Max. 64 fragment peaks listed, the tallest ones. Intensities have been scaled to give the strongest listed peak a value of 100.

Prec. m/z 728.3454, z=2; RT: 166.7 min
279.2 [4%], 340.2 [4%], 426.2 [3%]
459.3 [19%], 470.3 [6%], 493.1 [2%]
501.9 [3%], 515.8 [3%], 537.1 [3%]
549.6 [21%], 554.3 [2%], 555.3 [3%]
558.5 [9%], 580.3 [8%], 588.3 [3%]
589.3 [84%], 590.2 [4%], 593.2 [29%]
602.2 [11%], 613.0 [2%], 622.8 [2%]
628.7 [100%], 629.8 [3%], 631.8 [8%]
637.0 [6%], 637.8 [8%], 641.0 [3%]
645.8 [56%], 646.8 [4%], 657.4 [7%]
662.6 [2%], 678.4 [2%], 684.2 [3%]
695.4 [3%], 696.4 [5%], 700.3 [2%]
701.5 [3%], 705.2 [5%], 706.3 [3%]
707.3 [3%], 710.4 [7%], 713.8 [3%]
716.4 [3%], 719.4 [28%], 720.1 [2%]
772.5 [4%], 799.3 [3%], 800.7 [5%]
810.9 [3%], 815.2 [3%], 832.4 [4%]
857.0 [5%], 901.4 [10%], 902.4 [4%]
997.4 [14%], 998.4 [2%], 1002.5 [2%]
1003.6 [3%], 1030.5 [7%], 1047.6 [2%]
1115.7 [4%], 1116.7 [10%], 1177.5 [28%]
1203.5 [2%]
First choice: (+229.16)-TQPTDEEM(+15.99)LF
Confidence: firm, 99%
Modifications: a TMT 6/10/11-plex tag on the N-terminus and oxidation on M8
Formula: C60[13C]4H99N12[15N]O23S
Precursor error: -2.7 ppm
Bonds covered: 6 of 9
Source protein: Acyl-CoA-binding protein (Dbi, P11030)
Location: 18-27
Organism: Rattus norvegicus
Precursor neutral mass: 1454.676 Da
Specificity: one end was not made by the enzyme
Residues whose order the peaks leave open: T1-Q2, P3-T4, L9-F10
Explained peaks:
279.2	y2
426.2	y3
459.3	b2
555.3	y4
657.4	b4
719.4	precursor-H2O 2+
772.5	b5
799.3	y6
901.4	b6
902.4	b6 isotope
997.4	y8
998.4	y8 isotope
1002.5	a7
1030.5	b7
1177.5	b8

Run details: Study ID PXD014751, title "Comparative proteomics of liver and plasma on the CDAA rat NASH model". Organism: Rattus norvegicus. Sample details: strain: Han Wistar (RjHan:WI); time: 12 weeks on diet; diet: CDAA and CSAA animals mixed in one TMT plex. Digestion: trypsin. Mass spectrometer: Orbitrap Fusion Lumos. Fragmentation method: CID. Fragment tolerance: 0.5 m/z.